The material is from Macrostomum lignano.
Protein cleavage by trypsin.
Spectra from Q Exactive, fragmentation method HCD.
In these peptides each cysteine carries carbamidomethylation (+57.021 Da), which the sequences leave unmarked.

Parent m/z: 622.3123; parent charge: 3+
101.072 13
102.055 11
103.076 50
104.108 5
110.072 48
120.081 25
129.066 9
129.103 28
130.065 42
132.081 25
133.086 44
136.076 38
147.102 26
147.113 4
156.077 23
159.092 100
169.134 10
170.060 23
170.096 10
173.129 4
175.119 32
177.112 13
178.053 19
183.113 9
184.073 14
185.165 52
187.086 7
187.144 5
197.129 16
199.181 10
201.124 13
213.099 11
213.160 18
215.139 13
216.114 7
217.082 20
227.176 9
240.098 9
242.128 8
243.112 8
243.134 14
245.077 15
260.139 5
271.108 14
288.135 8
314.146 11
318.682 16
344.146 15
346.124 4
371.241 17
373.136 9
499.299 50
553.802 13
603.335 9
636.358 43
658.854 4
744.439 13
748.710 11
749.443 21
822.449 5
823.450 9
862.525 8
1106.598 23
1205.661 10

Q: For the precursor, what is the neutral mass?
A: The expression (m/z − 1.00728) × 3 evaluates to 1863.915 Da.

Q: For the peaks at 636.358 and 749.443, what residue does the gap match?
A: The step is 113.085; leucine or isoleucine (L/I) has residue mass 113.084 and matches it.

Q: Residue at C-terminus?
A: Arginine, written R.

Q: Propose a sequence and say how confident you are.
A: WTDEQVDELLHGAPVR
Reliability: 0.99

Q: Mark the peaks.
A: 101.072 is imm Q; 102.055 is imm E; 110.072 is imm H; 159.092 is imm W; 175.119 is y1; 260.139 is a2; 288.135 is b2; 318.682 is y6^2; 344.146 is int(VDE); 346.124 is int(TDE); 371.241 is y3; 373.136 is int(DEQ); 499.299 is y5; 553.802 is y10^2; 603.335 is y11^2; 636.358 is y6; 658.854 is y12-17^2; 749.443 is y7; 862.525 is y8; 1106.598 is y10; 1205.661 is y11

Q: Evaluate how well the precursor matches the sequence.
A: The calculated m/z comes out at 622.3111, for an error of +1.9 ppm.